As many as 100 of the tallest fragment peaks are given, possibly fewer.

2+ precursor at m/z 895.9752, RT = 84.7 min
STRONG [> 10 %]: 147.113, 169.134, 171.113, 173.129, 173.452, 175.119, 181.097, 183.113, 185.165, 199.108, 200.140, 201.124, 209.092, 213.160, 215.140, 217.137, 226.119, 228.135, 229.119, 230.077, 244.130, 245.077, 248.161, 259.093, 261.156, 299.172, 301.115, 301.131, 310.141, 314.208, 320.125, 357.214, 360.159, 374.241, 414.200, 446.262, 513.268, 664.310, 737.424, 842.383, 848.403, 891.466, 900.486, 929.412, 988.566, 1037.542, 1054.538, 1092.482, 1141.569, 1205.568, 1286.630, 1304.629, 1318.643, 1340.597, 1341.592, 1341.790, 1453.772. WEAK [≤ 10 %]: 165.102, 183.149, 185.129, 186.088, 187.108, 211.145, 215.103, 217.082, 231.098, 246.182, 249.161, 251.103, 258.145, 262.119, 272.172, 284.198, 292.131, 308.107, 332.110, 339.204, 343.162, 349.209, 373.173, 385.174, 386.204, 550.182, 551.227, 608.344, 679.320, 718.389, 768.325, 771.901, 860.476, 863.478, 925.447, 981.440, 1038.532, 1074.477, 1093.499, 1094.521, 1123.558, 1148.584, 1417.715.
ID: VIANDIQHYSYILNK 99%
Theoretical neutral mass: 1789.9363 Da
Error: -0.2 ppm
Matched intensity: 37%
Cleavages seen: 11 of 14
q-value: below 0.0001
Source protein: site-specific DNA-methyltransferase (adenine-specific) (HMPREF0397_1795, D5RF10)
Location: 52-66
Neutral mass: 1789.936 Da
Peak annotations: 147.113 y1 | 185.165 a2 | 213.160 b2 | 244.130 y2-NH3 | 261.156 y2 | 284.198 b3 | 299.172 internal IAN | 301.115 internal AND | 343.162 internal NDI | 357.214 y3-NH3 | 374.241 y3 | 414.200 internal IAND | 513.268 b5 | 551.227 internal HYSY | 608.344 b6-H2O | 737.424 y6 | 863.478 a8 | 891.466 b8 | 900.486 y7 | 1037.542 y8 | 1054.538 b9 | 1123.558 b10-H2O | 1141.569 b10 | 1148.584 y9-NH3 | 1286.630 b11-H2O | 1304.629 b11 | 1417.715 b12

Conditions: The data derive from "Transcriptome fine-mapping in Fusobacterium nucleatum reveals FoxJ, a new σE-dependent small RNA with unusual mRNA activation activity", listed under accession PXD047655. The material is from Fusobacterium nucleatum subsp. nucleatum ATCC 23726. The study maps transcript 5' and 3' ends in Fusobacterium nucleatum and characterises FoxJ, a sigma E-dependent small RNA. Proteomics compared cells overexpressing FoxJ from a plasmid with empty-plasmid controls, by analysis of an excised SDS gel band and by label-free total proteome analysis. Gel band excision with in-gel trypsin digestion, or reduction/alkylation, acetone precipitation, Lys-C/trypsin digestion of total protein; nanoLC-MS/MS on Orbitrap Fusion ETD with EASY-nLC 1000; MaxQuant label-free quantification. Recorded for this sample: strain: ATCC 23726; material: cells; genome: NZ_CP028109.1. Peptides were produced with trypsin as the protease. How were the spectra acquired? On Orbitrap Fusion, using HCD.